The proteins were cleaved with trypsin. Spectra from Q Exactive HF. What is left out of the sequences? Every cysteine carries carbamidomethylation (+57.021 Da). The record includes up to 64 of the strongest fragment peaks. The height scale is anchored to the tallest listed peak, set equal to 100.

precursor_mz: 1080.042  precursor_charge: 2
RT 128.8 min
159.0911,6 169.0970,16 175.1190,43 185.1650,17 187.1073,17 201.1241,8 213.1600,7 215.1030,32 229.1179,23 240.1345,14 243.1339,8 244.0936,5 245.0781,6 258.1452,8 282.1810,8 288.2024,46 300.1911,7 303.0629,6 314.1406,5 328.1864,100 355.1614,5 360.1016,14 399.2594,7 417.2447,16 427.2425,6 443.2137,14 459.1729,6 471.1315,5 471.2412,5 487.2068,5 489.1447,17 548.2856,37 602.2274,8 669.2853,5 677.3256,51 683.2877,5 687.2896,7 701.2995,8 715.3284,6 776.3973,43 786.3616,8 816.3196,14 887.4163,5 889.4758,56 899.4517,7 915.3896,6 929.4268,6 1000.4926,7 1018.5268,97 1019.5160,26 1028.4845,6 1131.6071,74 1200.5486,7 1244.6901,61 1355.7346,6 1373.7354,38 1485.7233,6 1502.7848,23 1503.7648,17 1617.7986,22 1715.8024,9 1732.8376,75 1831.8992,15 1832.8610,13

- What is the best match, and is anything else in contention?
  VDLVDDEELLELVEMEIR
Estimated confidence: 99%
Competing matches: none

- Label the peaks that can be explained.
  328.1864  b3
1018.5268  y8
1732.8376  y14
1131.6071  y9
1244.6901  y10
889.4758  y7
677.3256  y5
288.2024  y2
776.3973  y6
175.1190  y1
1373.7354  y11
548.2856  y4
215.1030  b2
1502.7848  y12
229.1179  int DL
1617.7986  y13
489.1447  int DDEE
185.1650  int LV-CO
187.1073  a2
417.2447  y3
1831.8992  y15
360.1016  int DDE
443.2137  int DLVD
1715.8024  y14-NH3
201.1241  int DL-CO
243.1339  int EL
786.3616  b7
213.1600  int LV
300.1911  a3
245.0781  int DE
1028.4845  b9
459.1729  int VDDE
1355.7346  y11-H2O
915.3896  b8
471.2412  int ELVE
487.2068  int DEEL

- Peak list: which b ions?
  b2, b3, b7, b8 and b9.

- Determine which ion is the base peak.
  Assignment for m/z 328.1864: b3, i.e. the first 3 residues (VDL), charge 1+.

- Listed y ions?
  y1, y2, y3, y4, y5, y6, y7, y8, y9, y10, y11, y12, y13, y14 and y15.